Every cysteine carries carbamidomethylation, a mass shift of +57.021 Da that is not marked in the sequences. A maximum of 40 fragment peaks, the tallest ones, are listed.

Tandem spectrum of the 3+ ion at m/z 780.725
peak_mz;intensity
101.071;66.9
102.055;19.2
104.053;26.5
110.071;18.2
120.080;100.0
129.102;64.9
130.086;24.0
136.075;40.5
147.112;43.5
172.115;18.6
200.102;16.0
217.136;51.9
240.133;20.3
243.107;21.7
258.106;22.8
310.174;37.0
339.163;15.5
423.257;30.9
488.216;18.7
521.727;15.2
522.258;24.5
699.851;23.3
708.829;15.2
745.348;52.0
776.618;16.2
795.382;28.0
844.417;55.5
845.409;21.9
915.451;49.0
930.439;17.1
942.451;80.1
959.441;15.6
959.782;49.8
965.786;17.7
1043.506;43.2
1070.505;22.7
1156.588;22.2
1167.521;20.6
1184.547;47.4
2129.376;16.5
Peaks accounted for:
y1 +K	147.112
y2 +Y	310.174
y3 +L	423.257
y6 +DQE	795.382
y7 +F	942.451
y8 +Q	1070.505
y9 +N	1184.547
b6	745.348
b7 +V	844.417
b8 +A	915.451
b9 +Q	1043.506
b9²⁺	522.258
b10 +L	1156.588
b12²⁺ +NQ	699.851
b16²⁺	959.441
y1-H2O	129.102
y1-NH3	130.086
y9-NH3	1167.521
b2-H2O	240.133
internal AQ	200.102
internal NQ	243.107
internal QE	258.106
internal EVMQ	488.216
imm. Q	101.071
imm. E	102.055
imm. M	104.053
imm. F	120.080
imm. Y	136.075
Leading candidate: KEVMQEVAQLNQFDQELYK
Probability: 99%
Other contenders: n/a
Modifications: none
Formula: C103H162N26O34S
Calculated monoisotopic mass: 2339.1467 Da
Explained intensity: 79%
Cleavages seen: 11 of 18
Protein match: serine--tRNA ligase (bma-sars-1, A0A0K0J7L3)
Location: 231-249
Organism: Brugia malayi
Observed mass: 2339.153 Da
Residues the ladder does not order: K1-E6, D14-E16

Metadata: Sample from Brugia malayi. Sample conditions: material: whole worms; time: adult male; treatment: PNGase F deglycosylation in 18O water; extract: total tryptic peptides (no enrichment). The peptides result from digestion with trypsin. The instrument in this experiment was Q Exactive.